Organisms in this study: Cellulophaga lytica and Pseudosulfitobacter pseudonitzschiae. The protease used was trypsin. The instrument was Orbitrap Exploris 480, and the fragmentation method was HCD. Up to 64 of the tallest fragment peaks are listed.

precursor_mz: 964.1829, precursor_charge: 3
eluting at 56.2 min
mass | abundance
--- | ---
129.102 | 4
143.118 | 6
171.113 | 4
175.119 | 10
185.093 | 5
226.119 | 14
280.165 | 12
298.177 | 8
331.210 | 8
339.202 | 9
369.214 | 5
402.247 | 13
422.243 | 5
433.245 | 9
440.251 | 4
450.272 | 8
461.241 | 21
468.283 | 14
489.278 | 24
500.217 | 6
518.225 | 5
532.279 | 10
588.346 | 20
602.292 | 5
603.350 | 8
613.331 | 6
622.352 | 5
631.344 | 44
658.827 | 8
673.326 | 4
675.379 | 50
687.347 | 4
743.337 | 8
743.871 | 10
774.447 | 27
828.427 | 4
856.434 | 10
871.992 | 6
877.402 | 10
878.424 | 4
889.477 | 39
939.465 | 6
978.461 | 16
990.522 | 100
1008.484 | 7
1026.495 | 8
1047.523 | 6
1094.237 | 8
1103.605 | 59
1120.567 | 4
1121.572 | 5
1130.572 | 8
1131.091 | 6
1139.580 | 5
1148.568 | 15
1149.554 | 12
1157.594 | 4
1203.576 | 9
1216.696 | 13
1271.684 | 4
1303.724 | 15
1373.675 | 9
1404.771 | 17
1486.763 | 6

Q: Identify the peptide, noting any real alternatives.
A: AVPSLYPDGFTPQITSLITDVSVSAGVR - near certain

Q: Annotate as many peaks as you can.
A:
* 143.118 = a2+
* 171.113 = b2+
* 175.119 = y1+
* 185.093 = internal-PS
* 226.119 = internal-PQ
* 280.165 = internal-PSL-H2O
* 298.177 = internal-PSL
* 331.210 = y3+
* 339.202 = internal-PQI
* 402.247 = y4+
* 440.251 = internal-TPQI
* 450.272 = b5-H2O+
* 461.241 = internal-PSLY
* 468.283 = b5+
* 489.278 = y5+
* 518.225 = internal-PDGFT
* 588.346 = y6+
* 603.350 = a6+
* 613.331 = b6-H2O+
* 631.344 = b6+
* 675.379 = y7+
* 774.447 = y8+
* 871.992 = y17++
* 889.477 = y9+
* 990.522 = y10+
* 1047.523 = b10+
* 1103.605 = y11+
* 1120.567 = a11+
* 1121.572 = a11+ M+1
* 1148.568 = b11+
* 1216.696 = y12+
* 1303.724 = y13+
* 1373.675 = b13+
* 1404.771 = y14+
* 1486.763 = b14+

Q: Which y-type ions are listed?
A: y1, y3, y4, y5, y6, y7, y8, y9, y10, y11, y12, y13, y14 and y17.

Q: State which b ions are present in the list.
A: b2, b5, b6, b10, b11, b13 and b14.

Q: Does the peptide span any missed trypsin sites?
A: Count: 0.

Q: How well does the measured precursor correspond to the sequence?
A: The computed m/z is 964.1781; the error is therefore +5.0 ppm.